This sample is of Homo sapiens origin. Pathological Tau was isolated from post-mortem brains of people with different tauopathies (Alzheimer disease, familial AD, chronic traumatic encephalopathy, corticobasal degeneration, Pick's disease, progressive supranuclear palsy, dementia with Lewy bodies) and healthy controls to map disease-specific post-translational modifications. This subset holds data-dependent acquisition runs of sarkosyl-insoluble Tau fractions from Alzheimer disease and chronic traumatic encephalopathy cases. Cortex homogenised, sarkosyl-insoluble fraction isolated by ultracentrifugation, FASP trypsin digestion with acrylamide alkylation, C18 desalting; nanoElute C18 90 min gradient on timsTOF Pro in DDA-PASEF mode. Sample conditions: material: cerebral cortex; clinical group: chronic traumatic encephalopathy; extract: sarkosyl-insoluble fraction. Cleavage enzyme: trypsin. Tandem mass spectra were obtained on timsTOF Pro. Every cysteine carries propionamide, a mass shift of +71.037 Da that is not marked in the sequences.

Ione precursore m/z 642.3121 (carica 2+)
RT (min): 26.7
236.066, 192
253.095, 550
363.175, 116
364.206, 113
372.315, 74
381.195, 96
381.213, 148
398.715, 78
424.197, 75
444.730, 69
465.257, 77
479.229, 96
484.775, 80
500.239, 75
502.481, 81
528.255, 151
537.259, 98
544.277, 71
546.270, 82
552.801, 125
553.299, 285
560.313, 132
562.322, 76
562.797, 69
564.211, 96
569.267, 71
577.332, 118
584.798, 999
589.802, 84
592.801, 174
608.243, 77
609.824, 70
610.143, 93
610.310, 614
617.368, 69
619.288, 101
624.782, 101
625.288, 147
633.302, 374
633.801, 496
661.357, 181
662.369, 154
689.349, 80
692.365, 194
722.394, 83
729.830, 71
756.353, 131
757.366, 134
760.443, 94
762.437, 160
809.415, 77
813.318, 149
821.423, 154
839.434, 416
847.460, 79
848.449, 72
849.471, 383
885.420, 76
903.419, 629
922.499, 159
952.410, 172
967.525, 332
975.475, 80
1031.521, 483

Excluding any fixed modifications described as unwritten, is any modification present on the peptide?
Yes, the peptide bears oxidation on M7.

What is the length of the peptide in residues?
It has 10 residues.

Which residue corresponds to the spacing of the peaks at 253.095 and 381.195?
A residue mass of 128.095, that of lysine (K), matches the observed gap of 128.100.

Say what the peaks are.
584.798: y9(2+) | 903.419: b7 | 610.310: precursor-CH4SO(2+) | 253.095: b2 | 633.801: precursor-NH3(2+) | 1031.521: y8 | 839.434: y7-CH4SO | 633.302: precursor-H2O(2+) | 967.525: y8-CH4SO | 692.365: y6-CH4SO | 528.255: b4 | 381.213: y3 | 756.353: b6 | 577.332: y5-CH4SO | 363.175: b3-H2O | 381.195: b3 | 885.420: y7-H2O

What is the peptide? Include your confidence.
DHKFDLM[Oxidation]YAK, confident

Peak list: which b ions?
b2, b3, b4, b6 and b7.